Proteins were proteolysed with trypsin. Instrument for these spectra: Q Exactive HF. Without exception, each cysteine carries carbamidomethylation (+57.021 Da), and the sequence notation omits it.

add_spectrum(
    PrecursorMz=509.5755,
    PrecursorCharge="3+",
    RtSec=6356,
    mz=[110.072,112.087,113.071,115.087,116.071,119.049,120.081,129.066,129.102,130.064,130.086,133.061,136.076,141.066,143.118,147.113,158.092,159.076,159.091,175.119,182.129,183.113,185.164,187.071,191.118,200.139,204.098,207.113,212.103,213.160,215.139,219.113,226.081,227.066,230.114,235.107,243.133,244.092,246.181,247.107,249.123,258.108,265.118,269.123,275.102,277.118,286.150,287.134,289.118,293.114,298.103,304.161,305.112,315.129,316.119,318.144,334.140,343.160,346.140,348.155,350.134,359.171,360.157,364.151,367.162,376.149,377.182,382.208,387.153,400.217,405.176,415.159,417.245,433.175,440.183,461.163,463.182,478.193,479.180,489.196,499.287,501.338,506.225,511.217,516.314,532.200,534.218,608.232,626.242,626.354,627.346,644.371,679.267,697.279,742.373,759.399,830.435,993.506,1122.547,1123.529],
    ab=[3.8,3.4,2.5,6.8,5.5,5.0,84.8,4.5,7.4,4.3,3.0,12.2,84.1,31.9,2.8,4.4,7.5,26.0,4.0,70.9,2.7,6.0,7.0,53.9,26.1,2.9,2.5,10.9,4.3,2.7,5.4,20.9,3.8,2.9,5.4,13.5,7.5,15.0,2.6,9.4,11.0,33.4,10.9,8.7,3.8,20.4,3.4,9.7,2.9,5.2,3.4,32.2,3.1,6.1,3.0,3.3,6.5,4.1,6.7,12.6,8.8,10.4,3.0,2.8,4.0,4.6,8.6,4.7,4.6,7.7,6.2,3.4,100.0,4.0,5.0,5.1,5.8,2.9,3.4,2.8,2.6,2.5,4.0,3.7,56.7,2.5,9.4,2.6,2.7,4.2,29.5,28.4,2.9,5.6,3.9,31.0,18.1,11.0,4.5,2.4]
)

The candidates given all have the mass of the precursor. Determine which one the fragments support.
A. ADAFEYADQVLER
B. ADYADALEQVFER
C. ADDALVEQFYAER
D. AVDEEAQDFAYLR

ADAFEYADQVLER, candidate A. The b and y ions that match come to 14 for A, 4 for B, 3 for C and 1 for D.

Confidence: 0.99
Matched peaks: 112.087 [Imm-R-NH3], 120.081 [Imm-F], 136.076 [Imm-Y], 158.092 [y1-NH3+], 159.076 [a2+], 175.119 [y1+], 185.164 [internal-VL-CO], 187.071 [b2+], 191.118 [internal-AF-CO], 207.113 [internal-YA-CO], 213.160 [internal-VL], 215.139 [internal-LE-CO], 219.113 [internal-AF], 230.114 [a3+], 235.107 [internal-YA], 243.133 [internal-LE], 244.092 [internal-DQ], 249.123 [internal-FE-CO], 258.108 [b3+], 265.118 [internal-EY-CO], 275.102 [internal-EY-H2O], 277.118 [internal-FE], 286.150 [y2-H2O+], 287.134 [y2-NH3+], 293.114 [internal-EY], 304.161 [y2+], 315.129 [internal-ADQ], 334.140 [internal-DAF], 343.160 [internal-DQV], 346.140 [internal-EYA-H2O], 348.155 [internal-AFE], 350.134 [internal-YAD], 364.151 [internal-EYA], 377.182 [a4+], 400.217 [y3-NH3+], 405.176 [b4+], 417.245 [y3+], 440.183 [internal-FEY], 463.182 [internal-DAFE], 478.193 [internal-YADQ], 479.180 [internal-EYAD], 499.287 [y4-NH3+], 506.225 [a5+], 511.217 [internal-AFEY], 516.314 [y4+], 534.218 [b5+], 627.346 [y5-NH3+], 644.371 [y5+], 679.267 [b6-H2O+], 697.279 [b6+], 742.373 [y6-NH3+], 759.399 [y6+], 830.435 [y7+], 993.506 [y8+], 1122.547 [y9+]